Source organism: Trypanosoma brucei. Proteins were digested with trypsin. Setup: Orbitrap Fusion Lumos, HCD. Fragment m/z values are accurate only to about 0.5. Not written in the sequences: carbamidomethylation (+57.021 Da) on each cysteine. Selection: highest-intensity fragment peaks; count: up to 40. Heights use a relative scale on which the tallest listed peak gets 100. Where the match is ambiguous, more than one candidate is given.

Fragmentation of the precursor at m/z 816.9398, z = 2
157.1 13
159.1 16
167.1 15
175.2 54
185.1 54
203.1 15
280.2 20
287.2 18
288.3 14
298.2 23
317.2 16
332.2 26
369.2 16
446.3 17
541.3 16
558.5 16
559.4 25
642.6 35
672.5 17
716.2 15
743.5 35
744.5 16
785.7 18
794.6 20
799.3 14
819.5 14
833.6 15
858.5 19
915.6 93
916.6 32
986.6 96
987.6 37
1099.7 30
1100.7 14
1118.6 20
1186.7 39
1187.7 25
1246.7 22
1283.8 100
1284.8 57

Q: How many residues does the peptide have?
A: 16 residues long.

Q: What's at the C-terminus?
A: R, that is, arginine.

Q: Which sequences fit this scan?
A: TTFPSLAGDALLEAAR (0.99)

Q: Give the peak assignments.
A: y13 1283.8, y10 986.6, y9 915.6, y13 isotope 1284.8, y1 or a2 175.2, b2-H2O 185.1, y12 1186.7, y10 isotope 987.6, y7 743.5, y13^2+ 642.6, y9 isotope 916.6, y11 1099.7, b3-H2O 332.2, y5 559.4, b12 1187.7, y8 858.5, y6 672.5, y4 446.3, y5-H2O or y11-H2O^2+ 541.3, y3 317.2, y7 isotope 744.5, y14^2+ 716.2, b2 203.1, y11 isotope 1100.7, y1-H2O 157.1

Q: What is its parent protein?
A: Chromatin binding protein, putative (Tb10.6k15.3150, Q38AL3), residues 387 to 402.

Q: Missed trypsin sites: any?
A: It has none.

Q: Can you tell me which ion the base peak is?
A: Peak at m/z 1283.8, assigned y13: the last 13 residues (PSLAGDALLEAAR), charge 1+.

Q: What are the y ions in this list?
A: y3, y4, y5, y6, y7, y8, y9, y10, y11, y12, y13 and y14.